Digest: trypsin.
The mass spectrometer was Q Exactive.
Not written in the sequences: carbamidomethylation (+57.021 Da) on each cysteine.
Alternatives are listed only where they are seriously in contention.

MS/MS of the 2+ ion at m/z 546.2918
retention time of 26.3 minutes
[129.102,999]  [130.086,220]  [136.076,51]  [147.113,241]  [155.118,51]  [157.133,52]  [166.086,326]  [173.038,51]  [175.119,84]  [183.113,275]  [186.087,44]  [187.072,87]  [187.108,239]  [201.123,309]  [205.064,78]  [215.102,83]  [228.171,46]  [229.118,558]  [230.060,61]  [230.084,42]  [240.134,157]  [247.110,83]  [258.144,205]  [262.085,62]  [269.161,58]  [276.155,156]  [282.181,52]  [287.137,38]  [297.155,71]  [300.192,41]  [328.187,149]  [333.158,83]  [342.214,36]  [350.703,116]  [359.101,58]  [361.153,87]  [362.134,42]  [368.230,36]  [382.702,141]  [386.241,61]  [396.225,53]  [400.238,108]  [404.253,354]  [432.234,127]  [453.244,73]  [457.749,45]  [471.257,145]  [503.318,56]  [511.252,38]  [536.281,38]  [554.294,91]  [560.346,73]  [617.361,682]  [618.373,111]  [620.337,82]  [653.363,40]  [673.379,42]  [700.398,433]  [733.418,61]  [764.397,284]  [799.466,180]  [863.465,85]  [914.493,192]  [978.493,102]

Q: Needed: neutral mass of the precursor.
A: 1090.569 Da [(m/z − 1.00728) × 2].

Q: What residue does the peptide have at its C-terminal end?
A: That is lysine (K).

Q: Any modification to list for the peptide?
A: Yes. Reportable: oxidation on M4.

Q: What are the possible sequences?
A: LDVM[Oxidation]GGVKEK
Reliability: 0.99

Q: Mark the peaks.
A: 129.102 (y1-H2O), 130.086 (y1-NH3), 147.113 (y1), 187.108 (internal DV-CO), 201.123 (a2), 205.064 (internal M[Oxidation]G), 215.102 (internal DV), 228.171 (internal VK), 229.118 (b2), 247.110 (internal VM[Oxidation]), 258.144 (y2-H2O), 262.085 (internal M[Oxidation]GG), 276.155 (y2), 300.192 (a3), 328.187 (b3), 342.214 (internal GGVK), 350.703 (y7-CH4SO 2+), 361.153 (internal VM[Oxidation]GG), 382.702 (y7 2+), 386.241 (y3-H2O), 400.238 (y8-CH4SO 2+), 404.253 (y3), 432.234 (y8 2+), 503.318 (y4), 560.346 (y5), 617.361 (y6), 700.398 (y7-CH4SO), 764.397 (y7), 799.466 (y8-CH4SO), 863.465 (y8), 914.493 (y9-CH4SO), 978.493 (y9)